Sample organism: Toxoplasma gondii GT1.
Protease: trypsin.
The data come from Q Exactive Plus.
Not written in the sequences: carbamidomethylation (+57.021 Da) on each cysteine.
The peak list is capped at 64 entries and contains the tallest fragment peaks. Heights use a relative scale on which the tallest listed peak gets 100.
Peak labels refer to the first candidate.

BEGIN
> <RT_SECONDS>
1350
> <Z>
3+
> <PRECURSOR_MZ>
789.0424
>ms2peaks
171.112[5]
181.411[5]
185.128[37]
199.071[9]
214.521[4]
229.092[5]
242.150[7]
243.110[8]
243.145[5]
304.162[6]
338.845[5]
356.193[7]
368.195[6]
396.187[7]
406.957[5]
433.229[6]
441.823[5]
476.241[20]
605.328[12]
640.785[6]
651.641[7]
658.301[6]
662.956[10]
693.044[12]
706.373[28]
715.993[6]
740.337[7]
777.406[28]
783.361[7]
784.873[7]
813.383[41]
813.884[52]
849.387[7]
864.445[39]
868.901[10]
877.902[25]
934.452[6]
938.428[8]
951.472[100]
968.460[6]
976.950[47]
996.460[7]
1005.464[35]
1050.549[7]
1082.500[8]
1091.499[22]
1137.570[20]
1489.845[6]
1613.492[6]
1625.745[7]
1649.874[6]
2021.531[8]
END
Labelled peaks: {"y5": 605.328, "y6 +T": 706.373, "y7 +A": 777.406, "y8 +S": 864.445, "y9 +S": 951.472, "y9 2+": 476.241, "y10 +V": 1050.549, "y11 +S": 1137.570, "y16 2+": 784.873, "y17 +G": 1625.745, "y17 2+": 813.383, "y18 2+ +E": 877.902, "y20 2+ +PT": 976.950, "y21 2+ +G": 1005.464, "b2 +LA": 185.128, "b3 +G": 242.150, "b4 +N": 356.193, "y9-NH3": 934.452, "y18-H2O 2+": 868.901, "y21-H2O 2+": 996.460, "y23-NH3 2+": 1082.500, "b5-NH3": 396.187, "b11-NH3": 938.428, "prec-NH3 3+": 783.361, "internal GNG": 229.092, "internal AGN": 243.110, "internal NK": 243.145, "y17 2+ M+1": 813.884}
Interpretation: LAGNGPTEGSAGSESVSSATSENKK
P(correct): 0.99
Modifications: none
Molecular formula: C94H157N29O42
Mass error: +0.5 ppm
Matched intensity: 77%
Backbone bonds with an ion: 14 of 24
Source protein: Uncharacterized protein (TGGT1_240980, S7URE9)
Position in protein: 603-627
Measured neutral mass: 2364.105 Da
Order not fixed by the main ion series: L1-A2, P6-T7, S10-E14, S21-K25